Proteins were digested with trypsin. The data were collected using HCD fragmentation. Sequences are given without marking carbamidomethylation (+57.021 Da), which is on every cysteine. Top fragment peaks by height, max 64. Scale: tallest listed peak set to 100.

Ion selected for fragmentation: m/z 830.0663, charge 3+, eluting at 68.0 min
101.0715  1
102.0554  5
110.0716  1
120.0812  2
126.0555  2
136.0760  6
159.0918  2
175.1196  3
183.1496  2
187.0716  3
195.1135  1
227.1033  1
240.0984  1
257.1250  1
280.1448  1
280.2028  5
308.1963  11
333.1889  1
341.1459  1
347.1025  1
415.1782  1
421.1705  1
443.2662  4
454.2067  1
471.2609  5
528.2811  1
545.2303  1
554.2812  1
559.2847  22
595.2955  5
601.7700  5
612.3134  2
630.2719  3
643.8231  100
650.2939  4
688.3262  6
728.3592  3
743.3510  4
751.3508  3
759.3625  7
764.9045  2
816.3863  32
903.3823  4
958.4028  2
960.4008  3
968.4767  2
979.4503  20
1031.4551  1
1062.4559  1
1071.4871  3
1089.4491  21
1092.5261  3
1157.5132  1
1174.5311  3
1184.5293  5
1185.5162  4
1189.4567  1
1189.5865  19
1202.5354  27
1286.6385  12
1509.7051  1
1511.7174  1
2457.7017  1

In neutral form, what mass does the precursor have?
Applying (m/z − 1.00728) × 3 yields 2487.177 Da.

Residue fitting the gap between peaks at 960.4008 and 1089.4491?
With a residue mass of 129.0426, glutamate (E) matches the gap of 129.0483.

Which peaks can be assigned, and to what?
[(175.1196, "y(1) +R"), (333.1889, "y(3) +AS"), (559.2847, "y(5) +PE"), (280.1448, "y(5)++"), (688.3262, "y(6) +E"), (759.3625, "y(7) +A"), (816.3863, "y(8) +G"), (979.4503, "y(9) +Y"), (1092.5261, "y(10) +L"), (1189.5865, "y(11) +P"), (595.2955, "y(11)++"), (1286.6385, "y(12) +P"), (643.8231, "y(12)++"), (415.1782, "b(3) +MPW"), (630.2719, "b(5) +SQ"), (743.3510, "b(6) +L"), (903.3823, "b(7) +C"), (960.4008, "b(8) +G"), (1089.4491, "b(9) +E"), (1202.5354, "b(10) +L"), (1509.7051, "b(13) +PPL"), (1511.7174, "y(14)-NH3"), (1184.5293, "b(10)-H2O"), (1185.5162, "b(10)-NH3"), (1174.5311, "a(10)"), (187.0716, "int(GE)"), (195.1135, "int(PP)"), (227.1033, "int(EP)"), (308.1963, "int(LPP)"), (347.1025, "int(CGE)"), (421.1705, "int(YGAE)"), (471.2609, "int(PPLY)"), (528.2811, "int(PPLYG)"), (612.3134, "int(PWSQL)"), (101.0715, "immonium Q"), (102.0554, "immonium E"), (136.0760, "immonium Y"), (159.0918, "immonium W")]

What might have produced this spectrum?
MPWSQLCGELPPLYGAEPEASR, confident, 98%